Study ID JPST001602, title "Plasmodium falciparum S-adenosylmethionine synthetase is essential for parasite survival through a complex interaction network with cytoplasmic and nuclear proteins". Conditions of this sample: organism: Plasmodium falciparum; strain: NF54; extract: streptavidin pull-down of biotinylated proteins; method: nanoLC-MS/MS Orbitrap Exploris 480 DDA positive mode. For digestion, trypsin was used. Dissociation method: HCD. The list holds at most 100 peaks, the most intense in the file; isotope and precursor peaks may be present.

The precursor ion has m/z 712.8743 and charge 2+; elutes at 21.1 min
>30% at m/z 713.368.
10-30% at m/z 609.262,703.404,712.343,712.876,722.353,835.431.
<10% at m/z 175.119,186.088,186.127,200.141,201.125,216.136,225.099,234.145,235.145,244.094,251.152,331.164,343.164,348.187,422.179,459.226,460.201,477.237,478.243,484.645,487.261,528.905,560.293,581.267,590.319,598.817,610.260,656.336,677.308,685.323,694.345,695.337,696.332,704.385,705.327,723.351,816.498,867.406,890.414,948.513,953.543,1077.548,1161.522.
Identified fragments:
mz,ion
712.876,precursor 2+
703.404,y6
609.262,b5
722.353,b6
835.431,b7
590.319,y5
234.145,y2
581.267,a5
953.543,y8
816.498,y7
343.164,b3
348.187,y3
598.817,y10 2+
1077.548,b9
244.094,int NE
723.351,b6 M+1
656.336,y11 2+
705.327,b6-NH3
948.513,b8
459.226,y4-H2O
477.237,y4
331.164,y3-NH3
251.152,int HI
216.136,y2-H2O
460.201,y4-NH3
201.125,a2
610.260,b5 M+1
Rank 1: LDNEHIIIENSK
ID confidence: 99%
Close rivals: n/a
Modified residues: none
Formula: C61H101N17O22
Share of listed intensity explained: 46%
Backbone bonds with an ion: 10 of 11
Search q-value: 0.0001
Measured neutral mass: 1423.734 Da